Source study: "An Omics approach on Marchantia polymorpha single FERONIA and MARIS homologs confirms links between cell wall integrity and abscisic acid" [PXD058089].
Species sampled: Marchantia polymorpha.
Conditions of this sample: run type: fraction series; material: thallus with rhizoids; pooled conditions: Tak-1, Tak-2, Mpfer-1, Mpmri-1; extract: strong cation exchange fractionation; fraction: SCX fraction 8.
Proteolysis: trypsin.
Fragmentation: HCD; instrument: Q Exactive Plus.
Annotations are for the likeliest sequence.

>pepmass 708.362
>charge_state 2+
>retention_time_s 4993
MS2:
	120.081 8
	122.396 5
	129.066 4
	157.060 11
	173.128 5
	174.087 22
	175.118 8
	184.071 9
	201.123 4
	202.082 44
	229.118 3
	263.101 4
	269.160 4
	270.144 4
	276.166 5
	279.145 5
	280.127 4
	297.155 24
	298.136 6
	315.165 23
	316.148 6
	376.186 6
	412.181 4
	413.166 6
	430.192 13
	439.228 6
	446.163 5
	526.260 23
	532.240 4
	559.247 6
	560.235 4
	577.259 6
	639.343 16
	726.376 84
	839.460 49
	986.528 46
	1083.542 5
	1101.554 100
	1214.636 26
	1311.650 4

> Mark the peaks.
mz,ion
175.118,y1
276.166,y2
439.228,y3
526.260,y4
639.343,y5
726.376,y6
839.460,y7
986.528,y8
1101.554,y9
1214.636,y10
202.082,b2
315.165,b3
430.192,b4
577.259,b5
1083.542,y9-H2O
184.071,b2-H2O
297.155,b3-H2O
298.136,b3-NH3
412.181,b4-H2O
413.166,b4-NH3
559.247,b5-H2O
560.235,b5-NH3
174.087,a2
173.128,int SI-CO
201.123,int SI
229.118,int ID
263.101,int DF
316.148,int SID
376.186,int IDF
120.081,immonium F

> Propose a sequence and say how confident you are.
* NSIDFISLSYTR, probability 99%

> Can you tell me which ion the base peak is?
m/z 1101.554, ion y9, the last 9 residues (DFISLSYTR), charge 1+.

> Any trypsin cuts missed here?
No missed sites.